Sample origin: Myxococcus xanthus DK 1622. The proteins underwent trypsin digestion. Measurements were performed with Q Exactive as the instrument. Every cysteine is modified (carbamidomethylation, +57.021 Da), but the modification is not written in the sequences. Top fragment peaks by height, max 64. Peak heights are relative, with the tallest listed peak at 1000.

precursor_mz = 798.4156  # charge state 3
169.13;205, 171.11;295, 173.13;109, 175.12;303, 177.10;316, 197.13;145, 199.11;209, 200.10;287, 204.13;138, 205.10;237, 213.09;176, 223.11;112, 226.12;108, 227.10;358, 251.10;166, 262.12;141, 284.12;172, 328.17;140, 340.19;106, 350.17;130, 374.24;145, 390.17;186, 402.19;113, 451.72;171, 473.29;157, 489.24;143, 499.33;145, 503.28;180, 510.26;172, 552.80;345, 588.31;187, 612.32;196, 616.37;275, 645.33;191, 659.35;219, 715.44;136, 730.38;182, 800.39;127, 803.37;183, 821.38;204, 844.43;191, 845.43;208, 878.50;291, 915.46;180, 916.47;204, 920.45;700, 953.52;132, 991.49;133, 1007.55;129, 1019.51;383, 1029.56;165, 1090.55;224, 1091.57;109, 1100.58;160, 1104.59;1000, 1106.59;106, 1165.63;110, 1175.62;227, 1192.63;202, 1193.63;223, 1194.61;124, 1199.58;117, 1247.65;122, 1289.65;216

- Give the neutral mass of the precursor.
  First m/z − 1.00728, then × 3: 2392.225 Da.

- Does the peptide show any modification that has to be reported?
  The answer is no.

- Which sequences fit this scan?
  KGFDTQGSVVAQAPEYVIENIK (confidence 99%)

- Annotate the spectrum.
  1104.59 -> y9, 920.45 -> b9, 1019.51 -> b10, 227.10 -> internal-PE, 552.80 -> y9²⁺, 177.10 -> internal-GF-CO, 171.11 -> internal-VA, 878.50 -> y7, 200.10 -> internal-AQ, 616.37 -> y5, 205.10 -> internal-GF, 1175.62 -> y10, 1090.55 -> b11, 1289.65 -> b13, 199.11 -> internal-PE-CO, 821.38 -> b8, 645.33 -> b13²⁺, 588.31 -> y10²⁺, 390.17 -> internal-PEY, 803.37 -> b8-H2O, 503.28 -> y4, 510.26 -> b10²⁺, 451.72 -> b9-H2O²⁺, 374.24 -> y3, 489.24 -> internal-PEYV, 715.44 -> y6, 1007.55 -> y8, 402.19 -> b8-H2O²⁺

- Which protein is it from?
  DEAD/DEAH box helicase (MXAN_4573, Q1D3N2), residues 372 to 393.

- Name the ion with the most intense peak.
  The ion y9 accounts for m/z 1104.59: the last 9 residues (PEYVIENIK), charge 1+.

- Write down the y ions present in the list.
  y3, y4, y5, y6, y7, y8, y9 and y10.

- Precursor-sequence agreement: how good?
  Theory gives m/z 798.4164; the error is then -1.0 ppm.